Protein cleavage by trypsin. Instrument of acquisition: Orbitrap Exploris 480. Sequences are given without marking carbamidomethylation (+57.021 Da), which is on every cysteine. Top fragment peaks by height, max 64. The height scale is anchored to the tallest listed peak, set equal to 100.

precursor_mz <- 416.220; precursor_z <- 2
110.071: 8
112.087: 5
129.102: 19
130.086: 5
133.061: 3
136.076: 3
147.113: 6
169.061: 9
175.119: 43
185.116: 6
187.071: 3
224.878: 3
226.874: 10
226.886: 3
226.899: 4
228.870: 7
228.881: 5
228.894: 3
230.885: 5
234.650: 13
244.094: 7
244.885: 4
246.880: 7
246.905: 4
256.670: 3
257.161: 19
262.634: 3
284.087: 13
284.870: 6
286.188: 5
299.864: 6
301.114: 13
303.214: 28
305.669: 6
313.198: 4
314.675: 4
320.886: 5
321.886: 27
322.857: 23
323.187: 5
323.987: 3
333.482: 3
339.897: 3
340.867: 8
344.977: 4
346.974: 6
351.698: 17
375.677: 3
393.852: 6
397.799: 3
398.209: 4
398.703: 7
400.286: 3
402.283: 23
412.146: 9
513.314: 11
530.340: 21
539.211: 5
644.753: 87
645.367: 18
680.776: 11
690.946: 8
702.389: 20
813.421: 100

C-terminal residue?
Arginine (R).

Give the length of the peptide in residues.
It has 7 residues.

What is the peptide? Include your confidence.
EGDQVKR 99%

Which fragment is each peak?
175.119 = y(1)+, 303.214 = y(2)+, 402.283 = y(3)+, 530.340 = y(4)+, 645.367 = y(5)+, 323.187 = y(5)++, 702.389 = y(6)+, 351.698 = y(6)++, 187.071 = b(2)+, 286.188 = y(2)-NH3+, 513.314 = y(4)-NH3+, 257.161 = y(4)-NH3++, 314.675 = y(5)-NH3++, 169.061 = b(2)-H2O+, 284.087 = b(3)-H2O+, 412.146 = b(4)-H2O+, 301.114 = int GDQ, 112.087 = immonium R-NH3

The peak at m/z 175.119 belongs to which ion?
m/z 175.119 is y(1)+: the last residue (R), charge 1+.

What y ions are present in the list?
y1, y2, y3, y4, y5 and y6.

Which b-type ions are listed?
b2.